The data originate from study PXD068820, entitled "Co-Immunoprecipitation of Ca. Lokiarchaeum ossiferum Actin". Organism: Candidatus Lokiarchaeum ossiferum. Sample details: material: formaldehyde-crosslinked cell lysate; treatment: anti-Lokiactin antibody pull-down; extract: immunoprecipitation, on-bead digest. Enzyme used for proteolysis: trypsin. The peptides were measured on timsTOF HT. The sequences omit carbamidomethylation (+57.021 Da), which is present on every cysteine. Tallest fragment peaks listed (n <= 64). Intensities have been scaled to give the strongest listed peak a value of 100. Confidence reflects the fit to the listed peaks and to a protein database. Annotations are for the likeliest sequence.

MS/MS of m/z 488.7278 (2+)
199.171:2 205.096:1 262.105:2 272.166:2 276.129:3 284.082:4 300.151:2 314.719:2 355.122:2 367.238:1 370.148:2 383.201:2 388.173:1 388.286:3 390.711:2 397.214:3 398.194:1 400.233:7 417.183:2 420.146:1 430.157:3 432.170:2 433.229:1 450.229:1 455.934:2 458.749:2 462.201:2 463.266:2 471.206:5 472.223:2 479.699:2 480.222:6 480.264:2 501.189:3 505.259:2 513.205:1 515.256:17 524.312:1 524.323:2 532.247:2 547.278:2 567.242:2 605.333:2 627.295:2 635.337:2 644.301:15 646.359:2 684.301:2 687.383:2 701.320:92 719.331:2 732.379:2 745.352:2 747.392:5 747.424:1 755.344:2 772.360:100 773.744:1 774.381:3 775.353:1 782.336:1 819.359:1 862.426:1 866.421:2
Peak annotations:
272.166  y2+
400.233  y3+
515.256  y4+
644.301  y5+
701.320  y6+
772.360  y7+
205.096  b2+
276.129  b3+
462.201  b5+
383.201  y3-NH3+
684.301  y6-NH3+
755.344  y7-NH3+
480.222  parent-NH3++
430.157  internal GEDQ
What it could be:
1. GFAGEDQPR 99%
PTMs: none
Molecular formula: C41H61N13O15
Bonds covered: 6 of 8
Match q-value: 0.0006